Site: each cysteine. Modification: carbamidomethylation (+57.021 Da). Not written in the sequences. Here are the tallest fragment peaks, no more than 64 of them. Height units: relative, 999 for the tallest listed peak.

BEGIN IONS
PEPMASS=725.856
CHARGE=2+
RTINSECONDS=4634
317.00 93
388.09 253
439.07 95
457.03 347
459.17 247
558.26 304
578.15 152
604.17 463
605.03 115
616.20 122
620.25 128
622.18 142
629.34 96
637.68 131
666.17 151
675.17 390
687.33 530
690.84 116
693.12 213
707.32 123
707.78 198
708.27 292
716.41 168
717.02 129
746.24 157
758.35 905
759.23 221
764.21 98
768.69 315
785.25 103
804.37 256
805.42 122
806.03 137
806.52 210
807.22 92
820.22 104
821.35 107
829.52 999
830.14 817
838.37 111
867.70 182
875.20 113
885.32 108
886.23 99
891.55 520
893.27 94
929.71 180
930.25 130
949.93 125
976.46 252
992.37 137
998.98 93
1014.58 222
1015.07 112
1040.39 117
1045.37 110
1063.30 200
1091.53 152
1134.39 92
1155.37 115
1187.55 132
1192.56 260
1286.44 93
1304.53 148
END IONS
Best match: EETDFAAEVAAAVK
Confidence: 99%
Mods: none
Elemental formula: C63H99N15O24
Calculated mass: 1449.6987 Da
Matched intensity: 54%
Neutral mass: 1449.697 Da
Ion assignments: 829.52 y9, 758.35 y8, 687.33 y7, 604.17 b5-H2O, 675.17 b6-H2O, 457.03 b4-H2O, 558.26 y6, 1192.56 y12, 388.09 y4, 976.46 y10, 459.17 y5, 759.23 y8 isotope, 693.12 b6, 1063.30 b10, 746.24 b7-H2O, 1091.53 y11, 1304.53 b13, 622.18 b5, 992.37 b9, 717.02 precursor-H2O 2+, 605.03 b5-H2O isotope, 875.20 b8-H2O, 1045.37 b10-H2O, 764.21 b7, 893.27 b8, 317.00 y3, 1286.44 b13-H2O, 1134.39 b11

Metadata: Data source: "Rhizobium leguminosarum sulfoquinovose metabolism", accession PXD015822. The sample under study is from Rhizobium cf. leguminosarum. Recorded for this sample: material: whole cell lysate; treatment: sulfoquinovose. Digested with trypsin. Mass spectrometer: LTQ Orbitrap Elite. Fragmentation method: CID. MS2 resolution: low (0.5 m/z tolerance).